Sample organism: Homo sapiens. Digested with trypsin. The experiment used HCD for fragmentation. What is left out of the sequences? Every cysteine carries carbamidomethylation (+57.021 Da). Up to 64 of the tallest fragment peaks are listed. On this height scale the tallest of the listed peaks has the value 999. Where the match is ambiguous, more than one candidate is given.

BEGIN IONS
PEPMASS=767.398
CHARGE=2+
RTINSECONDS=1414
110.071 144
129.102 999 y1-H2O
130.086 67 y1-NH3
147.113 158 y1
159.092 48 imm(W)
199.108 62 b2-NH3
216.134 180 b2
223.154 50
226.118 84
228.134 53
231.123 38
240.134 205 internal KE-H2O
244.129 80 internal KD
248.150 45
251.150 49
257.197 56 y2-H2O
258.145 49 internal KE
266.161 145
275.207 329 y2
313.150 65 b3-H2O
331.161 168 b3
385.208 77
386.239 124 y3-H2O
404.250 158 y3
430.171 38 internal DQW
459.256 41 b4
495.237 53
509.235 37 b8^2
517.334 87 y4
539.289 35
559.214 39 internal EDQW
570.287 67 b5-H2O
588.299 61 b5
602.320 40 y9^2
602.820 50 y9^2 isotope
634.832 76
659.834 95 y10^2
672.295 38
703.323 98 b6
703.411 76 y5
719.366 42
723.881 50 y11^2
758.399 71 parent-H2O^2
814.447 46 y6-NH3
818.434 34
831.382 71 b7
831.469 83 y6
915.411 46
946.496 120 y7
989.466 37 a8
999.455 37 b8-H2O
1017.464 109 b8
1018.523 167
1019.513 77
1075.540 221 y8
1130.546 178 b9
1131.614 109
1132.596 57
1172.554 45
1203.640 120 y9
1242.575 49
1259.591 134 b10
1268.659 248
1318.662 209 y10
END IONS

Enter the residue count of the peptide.
Number of residues: 12.

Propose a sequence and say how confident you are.
SKDKEDQWLEKK
Match probability: 99%

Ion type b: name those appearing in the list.
b2, b3, b4, b5, b6, b7, b8, b9 and b10.